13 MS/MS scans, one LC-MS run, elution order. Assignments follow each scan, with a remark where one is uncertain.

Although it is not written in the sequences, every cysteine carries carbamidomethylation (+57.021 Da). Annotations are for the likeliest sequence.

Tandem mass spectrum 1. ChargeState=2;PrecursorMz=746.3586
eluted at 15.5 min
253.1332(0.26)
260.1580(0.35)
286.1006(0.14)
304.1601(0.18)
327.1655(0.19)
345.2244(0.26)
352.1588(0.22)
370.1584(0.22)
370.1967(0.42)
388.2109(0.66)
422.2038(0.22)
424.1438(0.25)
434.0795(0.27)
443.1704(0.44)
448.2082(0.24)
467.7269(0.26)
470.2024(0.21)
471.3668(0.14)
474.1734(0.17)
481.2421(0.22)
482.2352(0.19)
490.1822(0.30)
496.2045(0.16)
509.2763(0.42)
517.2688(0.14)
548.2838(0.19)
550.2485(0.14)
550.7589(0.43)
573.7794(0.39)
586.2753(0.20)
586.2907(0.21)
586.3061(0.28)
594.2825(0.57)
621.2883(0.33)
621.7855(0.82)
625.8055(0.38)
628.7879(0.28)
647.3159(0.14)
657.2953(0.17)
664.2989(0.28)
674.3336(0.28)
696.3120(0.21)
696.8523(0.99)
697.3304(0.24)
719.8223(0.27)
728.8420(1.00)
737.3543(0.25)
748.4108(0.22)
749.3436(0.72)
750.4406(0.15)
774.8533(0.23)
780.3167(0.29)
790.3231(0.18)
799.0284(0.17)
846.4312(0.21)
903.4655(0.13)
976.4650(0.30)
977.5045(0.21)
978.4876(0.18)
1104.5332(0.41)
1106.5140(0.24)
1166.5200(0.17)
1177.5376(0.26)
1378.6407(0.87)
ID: no peptide assigned
Neutral mass: 1490.703 Da

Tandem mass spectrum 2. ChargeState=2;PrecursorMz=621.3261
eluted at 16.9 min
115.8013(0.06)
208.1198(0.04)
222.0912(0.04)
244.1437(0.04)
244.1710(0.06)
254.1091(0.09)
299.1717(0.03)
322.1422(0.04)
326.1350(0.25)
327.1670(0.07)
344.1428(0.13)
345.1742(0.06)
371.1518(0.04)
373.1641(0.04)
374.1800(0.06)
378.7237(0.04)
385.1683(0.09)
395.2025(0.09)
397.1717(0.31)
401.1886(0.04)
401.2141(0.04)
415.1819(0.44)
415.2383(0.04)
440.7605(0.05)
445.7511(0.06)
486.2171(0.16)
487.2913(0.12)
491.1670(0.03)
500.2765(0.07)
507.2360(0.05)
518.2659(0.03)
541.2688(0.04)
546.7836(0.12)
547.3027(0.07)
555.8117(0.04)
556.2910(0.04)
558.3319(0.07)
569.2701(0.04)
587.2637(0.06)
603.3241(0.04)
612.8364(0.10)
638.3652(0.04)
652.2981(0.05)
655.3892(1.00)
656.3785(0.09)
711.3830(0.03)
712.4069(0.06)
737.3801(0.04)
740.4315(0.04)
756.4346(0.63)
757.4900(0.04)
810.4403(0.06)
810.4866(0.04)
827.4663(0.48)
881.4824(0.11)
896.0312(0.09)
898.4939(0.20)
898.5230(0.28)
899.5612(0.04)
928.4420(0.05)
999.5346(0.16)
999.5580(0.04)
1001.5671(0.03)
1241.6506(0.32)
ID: no confident match
Neutral mass: 1240.638 Da

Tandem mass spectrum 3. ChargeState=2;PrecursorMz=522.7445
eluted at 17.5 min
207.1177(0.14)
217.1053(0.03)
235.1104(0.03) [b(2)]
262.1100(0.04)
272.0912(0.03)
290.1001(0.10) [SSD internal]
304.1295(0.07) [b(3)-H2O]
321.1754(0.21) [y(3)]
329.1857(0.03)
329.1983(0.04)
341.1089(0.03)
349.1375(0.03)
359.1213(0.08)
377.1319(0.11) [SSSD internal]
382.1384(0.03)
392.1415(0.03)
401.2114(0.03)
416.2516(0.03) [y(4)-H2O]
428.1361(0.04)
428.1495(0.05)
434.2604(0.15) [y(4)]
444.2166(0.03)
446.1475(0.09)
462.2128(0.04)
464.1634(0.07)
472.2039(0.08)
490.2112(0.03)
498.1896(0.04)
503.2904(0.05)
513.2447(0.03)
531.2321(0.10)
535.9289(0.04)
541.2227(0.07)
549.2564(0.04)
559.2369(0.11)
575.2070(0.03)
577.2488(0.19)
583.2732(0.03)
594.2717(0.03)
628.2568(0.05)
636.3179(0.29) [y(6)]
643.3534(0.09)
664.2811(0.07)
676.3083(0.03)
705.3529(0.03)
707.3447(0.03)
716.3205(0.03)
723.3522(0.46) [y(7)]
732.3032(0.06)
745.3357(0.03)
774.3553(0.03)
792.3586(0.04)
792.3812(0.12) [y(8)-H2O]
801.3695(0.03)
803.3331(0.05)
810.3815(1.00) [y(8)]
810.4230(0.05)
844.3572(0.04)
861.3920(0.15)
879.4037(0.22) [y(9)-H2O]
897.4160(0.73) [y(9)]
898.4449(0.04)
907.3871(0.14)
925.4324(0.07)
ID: FSSSDSLSSK
Confidence: 95%
Calculated monoisotopic mass: 1043.4771 Da; Mass error: -2.6 ppm; Neutral mass: 1043.474 Da

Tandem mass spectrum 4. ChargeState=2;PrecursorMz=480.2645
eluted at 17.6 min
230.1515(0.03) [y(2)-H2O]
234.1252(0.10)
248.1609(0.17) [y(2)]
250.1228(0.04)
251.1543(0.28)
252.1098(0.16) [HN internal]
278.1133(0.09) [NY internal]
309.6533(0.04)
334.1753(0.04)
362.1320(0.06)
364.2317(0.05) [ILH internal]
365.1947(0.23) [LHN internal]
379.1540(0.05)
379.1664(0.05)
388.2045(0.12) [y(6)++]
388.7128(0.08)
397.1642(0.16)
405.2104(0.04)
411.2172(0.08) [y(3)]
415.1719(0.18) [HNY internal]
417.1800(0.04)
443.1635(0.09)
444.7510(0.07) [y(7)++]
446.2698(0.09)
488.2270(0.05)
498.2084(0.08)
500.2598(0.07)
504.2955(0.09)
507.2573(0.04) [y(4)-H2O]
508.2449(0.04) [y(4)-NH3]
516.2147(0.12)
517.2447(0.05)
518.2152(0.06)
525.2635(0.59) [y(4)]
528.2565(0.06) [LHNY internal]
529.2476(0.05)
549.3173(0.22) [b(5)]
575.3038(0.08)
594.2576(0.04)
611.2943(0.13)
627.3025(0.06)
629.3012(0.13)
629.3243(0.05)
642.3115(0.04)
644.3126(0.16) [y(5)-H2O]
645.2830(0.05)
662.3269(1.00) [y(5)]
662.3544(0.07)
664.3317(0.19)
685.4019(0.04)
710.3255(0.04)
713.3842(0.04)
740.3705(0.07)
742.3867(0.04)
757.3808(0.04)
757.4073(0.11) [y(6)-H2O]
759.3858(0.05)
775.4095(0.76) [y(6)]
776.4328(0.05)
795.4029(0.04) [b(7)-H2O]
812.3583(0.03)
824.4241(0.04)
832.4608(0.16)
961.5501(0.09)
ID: AILHNYTK
Confidence: 95%
Calculated monoisotopic mass: 958.5236 Da; Mass error: -9.5 ppm; Neutral mass: 958.514 Da

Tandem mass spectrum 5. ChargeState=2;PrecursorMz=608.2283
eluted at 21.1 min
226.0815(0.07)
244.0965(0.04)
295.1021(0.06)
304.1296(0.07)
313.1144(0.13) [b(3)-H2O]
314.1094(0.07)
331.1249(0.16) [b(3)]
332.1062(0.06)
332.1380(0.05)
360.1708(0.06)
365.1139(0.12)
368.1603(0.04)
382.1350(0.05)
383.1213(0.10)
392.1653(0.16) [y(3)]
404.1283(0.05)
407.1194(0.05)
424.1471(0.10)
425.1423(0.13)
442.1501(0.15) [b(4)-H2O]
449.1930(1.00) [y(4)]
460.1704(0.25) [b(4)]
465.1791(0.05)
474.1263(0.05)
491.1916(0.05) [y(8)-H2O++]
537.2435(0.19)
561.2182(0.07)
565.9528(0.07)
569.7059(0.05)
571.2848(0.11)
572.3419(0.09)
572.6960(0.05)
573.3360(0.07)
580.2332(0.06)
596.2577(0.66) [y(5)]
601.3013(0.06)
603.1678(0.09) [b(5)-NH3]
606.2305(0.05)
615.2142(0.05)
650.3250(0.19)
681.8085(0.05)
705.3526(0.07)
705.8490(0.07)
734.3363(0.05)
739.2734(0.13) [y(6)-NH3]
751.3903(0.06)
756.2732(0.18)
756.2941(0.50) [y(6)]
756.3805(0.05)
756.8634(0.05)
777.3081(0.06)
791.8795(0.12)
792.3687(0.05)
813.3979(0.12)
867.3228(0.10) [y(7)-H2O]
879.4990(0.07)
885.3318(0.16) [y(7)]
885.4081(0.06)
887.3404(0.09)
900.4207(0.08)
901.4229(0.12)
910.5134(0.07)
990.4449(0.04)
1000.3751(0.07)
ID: [+42.0106]-SSNECFGCGR
Confidence: 95%
Calculated monoisotopic mass: 1214.4445 Da; Mass error: -2.0 ppm; Neutral mass: 1214.442 Da

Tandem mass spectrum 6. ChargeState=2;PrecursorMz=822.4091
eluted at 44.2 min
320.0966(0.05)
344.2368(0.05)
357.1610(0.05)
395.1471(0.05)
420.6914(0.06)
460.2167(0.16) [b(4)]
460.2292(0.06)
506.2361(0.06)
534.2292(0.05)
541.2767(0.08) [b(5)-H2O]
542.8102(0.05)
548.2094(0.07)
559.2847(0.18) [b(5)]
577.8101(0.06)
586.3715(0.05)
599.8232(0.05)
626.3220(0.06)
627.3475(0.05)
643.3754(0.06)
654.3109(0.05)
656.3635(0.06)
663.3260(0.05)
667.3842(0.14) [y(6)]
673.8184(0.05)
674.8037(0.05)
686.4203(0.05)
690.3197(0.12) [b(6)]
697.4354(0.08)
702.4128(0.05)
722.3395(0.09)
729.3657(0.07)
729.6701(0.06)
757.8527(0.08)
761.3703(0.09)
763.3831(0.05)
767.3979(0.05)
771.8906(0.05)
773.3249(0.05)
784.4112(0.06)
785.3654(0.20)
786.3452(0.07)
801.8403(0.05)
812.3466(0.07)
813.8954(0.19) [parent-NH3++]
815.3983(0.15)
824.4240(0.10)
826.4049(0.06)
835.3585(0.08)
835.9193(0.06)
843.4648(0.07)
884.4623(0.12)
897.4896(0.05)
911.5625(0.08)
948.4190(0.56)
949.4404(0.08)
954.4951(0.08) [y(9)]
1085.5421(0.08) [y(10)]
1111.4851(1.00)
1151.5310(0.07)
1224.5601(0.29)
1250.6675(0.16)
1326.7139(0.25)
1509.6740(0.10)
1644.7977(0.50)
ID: SPFQVMATDQPVAPR
Confidence: 85%
Calculated monoisotopic mass: 1642.8137 Da; Mass error: -6.1 ppm; Neutral mass: 1642.804 Da

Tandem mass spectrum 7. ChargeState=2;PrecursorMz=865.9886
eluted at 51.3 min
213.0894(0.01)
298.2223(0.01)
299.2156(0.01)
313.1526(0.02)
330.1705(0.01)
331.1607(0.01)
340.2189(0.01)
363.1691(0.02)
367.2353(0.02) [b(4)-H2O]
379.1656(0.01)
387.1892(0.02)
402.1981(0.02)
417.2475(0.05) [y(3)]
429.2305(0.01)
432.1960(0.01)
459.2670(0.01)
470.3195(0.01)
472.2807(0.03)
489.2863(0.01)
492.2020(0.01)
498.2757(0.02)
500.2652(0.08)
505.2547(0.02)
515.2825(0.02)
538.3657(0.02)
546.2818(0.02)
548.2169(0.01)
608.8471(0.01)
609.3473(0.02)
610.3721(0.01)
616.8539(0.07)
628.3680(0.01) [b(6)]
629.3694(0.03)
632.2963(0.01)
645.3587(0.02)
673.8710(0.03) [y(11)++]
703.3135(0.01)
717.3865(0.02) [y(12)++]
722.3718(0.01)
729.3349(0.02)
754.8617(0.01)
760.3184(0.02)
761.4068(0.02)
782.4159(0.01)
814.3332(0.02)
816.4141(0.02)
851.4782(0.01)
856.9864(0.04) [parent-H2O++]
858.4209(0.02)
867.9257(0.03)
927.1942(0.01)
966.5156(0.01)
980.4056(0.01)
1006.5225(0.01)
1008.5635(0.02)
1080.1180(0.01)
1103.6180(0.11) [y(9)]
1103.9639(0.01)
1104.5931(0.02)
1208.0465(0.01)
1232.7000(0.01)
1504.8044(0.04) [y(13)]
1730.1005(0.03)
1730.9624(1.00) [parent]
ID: ILASDKPYILAEELR
Confidence: 90%
Calculated monoisotopic mass: 1729.9614 Da; Mass error: +0.7 ppm; Neutral mass: 1729.963 Da

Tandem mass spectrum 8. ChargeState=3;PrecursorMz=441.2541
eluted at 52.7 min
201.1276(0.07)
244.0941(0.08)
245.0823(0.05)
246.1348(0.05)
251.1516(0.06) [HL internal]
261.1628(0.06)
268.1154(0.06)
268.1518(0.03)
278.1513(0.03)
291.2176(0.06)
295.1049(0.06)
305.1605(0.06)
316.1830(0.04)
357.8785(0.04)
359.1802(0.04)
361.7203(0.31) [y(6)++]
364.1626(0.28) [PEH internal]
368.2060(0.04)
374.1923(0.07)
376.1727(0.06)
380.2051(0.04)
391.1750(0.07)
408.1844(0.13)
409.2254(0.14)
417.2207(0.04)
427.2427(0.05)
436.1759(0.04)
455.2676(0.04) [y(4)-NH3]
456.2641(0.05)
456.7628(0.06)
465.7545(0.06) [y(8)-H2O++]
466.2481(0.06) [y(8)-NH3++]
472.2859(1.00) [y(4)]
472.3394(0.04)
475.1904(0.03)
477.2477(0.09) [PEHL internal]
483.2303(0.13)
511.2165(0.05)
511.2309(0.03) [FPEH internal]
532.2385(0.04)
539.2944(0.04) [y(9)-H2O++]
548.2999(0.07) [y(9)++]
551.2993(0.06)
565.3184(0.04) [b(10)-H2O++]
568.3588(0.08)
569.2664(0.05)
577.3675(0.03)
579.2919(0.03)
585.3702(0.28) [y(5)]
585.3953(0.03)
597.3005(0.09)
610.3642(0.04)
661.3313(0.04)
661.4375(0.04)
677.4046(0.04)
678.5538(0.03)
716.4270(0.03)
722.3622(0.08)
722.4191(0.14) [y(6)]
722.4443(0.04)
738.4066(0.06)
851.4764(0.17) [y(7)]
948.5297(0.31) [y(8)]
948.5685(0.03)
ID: LLFPEHLPLSR
Confidence: 90%
Calculated monoisotopic mass: 1320.7554 Da; Mass error: -11.3 ppm; Neutral mass: 1320.740 Da

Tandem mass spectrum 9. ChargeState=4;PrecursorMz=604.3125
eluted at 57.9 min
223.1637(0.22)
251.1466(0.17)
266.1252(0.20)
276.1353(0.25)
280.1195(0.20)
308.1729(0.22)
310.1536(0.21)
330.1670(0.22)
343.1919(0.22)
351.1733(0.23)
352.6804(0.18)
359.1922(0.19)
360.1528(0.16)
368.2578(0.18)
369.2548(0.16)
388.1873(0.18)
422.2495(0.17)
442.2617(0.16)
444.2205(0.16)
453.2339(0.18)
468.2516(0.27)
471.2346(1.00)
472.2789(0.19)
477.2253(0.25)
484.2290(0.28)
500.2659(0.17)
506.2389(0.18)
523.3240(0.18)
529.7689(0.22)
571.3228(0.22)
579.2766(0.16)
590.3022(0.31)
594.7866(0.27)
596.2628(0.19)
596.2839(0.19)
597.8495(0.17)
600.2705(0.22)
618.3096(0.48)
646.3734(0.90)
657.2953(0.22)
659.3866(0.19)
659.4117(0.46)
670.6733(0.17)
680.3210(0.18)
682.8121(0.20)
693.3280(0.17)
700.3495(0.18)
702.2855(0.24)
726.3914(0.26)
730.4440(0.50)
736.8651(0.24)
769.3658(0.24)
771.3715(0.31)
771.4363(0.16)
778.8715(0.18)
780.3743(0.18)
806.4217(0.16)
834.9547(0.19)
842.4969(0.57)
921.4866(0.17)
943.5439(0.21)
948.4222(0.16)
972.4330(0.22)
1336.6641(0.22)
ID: none found
Neutral mass: 2413.221 Da

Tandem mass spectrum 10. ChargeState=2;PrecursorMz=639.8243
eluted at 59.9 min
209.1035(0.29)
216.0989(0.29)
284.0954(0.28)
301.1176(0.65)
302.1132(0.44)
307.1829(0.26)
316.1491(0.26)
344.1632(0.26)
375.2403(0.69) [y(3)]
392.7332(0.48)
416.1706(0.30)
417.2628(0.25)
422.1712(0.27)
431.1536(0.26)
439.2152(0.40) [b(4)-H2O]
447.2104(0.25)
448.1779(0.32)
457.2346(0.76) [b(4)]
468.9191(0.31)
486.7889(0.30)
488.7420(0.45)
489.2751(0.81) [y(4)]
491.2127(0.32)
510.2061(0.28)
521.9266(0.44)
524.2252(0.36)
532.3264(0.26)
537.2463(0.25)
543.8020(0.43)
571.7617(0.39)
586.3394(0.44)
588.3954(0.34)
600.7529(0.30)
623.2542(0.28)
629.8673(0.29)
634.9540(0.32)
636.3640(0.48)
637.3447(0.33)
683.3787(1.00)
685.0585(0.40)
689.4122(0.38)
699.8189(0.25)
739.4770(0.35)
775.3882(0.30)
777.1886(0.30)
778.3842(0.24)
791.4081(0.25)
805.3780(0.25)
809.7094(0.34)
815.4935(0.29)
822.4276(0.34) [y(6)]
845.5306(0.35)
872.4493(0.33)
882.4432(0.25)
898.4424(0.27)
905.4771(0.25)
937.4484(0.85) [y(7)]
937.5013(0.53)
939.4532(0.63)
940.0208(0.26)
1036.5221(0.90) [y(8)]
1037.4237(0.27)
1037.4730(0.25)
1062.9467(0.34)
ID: EIVDWFNSIR
Confidence: 80%
Neutral mass: 1277.634 Da

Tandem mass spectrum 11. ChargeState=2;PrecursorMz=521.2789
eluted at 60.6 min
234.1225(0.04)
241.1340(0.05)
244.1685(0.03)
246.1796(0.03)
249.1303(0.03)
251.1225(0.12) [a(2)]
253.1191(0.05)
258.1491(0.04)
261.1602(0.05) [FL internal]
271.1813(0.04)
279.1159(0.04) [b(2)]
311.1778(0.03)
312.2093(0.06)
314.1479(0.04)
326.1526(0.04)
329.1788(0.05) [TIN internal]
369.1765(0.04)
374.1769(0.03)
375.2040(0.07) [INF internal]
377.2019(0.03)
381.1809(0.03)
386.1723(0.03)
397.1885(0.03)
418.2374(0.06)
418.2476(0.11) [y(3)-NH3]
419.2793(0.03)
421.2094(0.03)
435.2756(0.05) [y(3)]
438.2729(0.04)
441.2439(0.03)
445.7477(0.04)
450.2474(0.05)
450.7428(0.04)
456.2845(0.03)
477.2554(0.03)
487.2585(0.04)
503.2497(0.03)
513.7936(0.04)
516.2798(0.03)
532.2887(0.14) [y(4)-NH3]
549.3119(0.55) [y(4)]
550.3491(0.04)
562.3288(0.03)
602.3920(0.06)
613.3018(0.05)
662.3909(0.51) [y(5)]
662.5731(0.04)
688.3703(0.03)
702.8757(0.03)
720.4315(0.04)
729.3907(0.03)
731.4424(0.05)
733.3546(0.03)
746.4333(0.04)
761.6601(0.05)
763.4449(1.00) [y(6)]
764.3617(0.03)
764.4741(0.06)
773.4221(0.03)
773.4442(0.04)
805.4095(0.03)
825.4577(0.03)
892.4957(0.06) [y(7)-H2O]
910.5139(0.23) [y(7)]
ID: MFTINFLR
Confidence: 95%
Calculated monoisotopic mass: 1040.5477 Da; Mass error: -4.3 ppm; Neutral mass: 1040.543 Da

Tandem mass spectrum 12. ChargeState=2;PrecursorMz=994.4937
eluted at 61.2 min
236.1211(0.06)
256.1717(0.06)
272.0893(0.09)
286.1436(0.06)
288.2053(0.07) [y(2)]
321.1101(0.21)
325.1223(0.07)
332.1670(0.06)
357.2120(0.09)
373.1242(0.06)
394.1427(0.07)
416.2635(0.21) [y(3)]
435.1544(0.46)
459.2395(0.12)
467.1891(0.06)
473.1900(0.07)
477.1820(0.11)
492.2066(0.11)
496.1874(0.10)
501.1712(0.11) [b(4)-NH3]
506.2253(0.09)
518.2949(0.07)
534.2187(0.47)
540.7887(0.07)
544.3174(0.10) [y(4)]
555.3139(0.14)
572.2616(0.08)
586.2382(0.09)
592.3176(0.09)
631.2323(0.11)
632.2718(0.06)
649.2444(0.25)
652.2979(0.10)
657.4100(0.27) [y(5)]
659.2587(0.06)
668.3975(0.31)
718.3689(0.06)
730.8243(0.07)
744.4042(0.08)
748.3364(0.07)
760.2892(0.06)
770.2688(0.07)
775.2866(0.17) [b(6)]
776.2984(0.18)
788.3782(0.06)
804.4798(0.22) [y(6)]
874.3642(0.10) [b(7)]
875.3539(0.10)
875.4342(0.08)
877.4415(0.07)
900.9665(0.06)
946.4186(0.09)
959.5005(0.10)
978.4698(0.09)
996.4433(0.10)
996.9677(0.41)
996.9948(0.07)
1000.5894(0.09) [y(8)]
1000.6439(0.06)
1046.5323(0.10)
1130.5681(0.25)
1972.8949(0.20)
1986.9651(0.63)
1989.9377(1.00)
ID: [+42.0106]-MESQQEVNPVFLQQLR
Confidence: 85%
Calculated monoisotopic mass: 1986.9833 Da; Mass error: -5.3 ppm; Neutral mass: 1986.973 Da

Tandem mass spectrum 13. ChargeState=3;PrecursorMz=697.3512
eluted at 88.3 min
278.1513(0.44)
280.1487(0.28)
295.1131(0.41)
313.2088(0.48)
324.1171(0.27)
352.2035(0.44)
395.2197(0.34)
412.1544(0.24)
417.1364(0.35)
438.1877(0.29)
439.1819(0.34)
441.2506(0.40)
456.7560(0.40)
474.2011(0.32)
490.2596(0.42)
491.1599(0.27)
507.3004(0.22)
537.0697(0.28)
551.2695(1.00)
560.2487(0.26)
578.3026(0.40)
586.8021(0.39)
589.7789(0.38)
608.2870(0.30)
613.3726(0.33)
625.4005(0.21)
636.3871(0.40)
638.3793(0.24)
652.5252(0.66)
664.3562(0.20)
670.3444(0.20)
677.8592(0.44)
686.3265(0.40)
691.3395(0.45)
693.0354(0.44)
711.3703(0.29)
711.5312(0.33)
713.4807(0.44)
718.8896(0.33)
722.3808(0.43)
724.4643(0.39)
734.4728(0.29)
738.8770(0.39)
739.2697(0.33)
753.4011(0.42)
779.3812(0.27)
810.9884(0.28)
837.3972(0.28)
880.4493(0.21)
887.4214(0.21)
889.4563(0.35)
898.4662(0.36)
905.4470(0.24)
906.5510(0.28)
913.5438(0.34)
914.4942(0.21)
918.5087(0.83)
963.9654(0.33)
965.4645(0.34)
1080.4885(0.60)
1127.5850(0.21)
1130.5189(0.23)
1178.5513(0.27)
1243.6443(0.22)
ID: unknown
Neutral mass: 2089.032 Da

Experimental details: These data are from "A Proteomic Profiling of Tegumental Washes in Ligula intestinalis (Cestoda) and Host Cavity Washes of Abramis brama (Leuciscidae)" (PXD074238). The study characterises the host–parasite interface between Ligula intestinalis plerocercoids and their fish host, the common bream. Proteomes of tegumental washes from the parasite surface and of body cavity washes from infected and uninfected bream were compared, with each sample run in duplicate. Sample conditions: extract: PBS wash with protease inhibitors. enzyme=trypsin. The measurements were made on timsTOF Pro.